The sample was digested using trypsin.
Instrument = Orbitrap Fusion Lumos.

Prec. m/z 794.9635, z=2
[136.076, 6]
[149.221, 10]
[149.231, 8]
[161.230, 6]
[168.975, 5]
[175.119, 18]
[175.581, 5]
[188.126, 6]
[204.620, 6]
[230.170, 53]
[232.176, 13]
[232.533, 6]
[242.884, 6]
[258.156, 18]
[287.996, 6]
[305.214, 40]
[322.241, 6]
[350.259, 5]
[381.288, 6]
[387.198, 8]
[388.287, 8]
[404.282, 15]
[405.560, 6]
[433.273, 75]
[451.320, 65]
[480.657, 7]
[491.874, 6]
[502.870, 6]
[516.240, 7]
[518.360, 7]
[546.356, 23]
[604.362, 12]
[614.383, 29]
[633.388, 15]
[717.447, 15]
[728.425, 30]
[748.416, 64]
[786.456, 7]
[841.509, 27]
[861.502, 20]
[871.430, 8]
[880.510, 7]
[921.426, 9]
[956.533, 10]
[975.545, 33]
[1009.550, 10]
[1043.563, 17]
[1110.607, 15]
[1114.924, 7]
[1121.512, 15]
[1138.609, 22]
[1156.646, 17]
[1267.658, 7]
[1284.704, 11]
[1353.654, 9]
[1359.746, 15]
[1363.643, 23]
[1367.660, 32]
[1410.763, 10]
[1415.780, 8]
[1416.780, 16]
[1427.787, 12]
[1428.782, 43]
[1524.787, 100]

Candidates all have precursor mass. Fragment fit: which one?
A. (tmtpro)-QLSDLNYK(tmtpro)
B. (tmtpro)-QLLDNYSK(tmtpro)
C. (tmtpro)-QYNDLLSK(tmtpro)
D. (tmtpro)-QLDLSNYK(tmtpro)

Option A. b and y ions with a match: 14 for A, 6 for B, 4 for C and 10 for D.

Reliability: 0.99
Peak identities: 451.320 (y1), 614.383 (y2), 728.425 (y3), 841.509 (y4), 956.533 (y5), 1043.563 (y6), 1156.646 (y7), 433.273 (b1), 546.356 (b2), 633.388 (b3), 748.416 (b4), 861.502 (b5), 975.545 (b6), 1138.609 (b7), 518.360 (a2), 1110.607 (a7), 786.456 (p-NH3++), 136.076 (imm. Y), 305.214 (tag ion)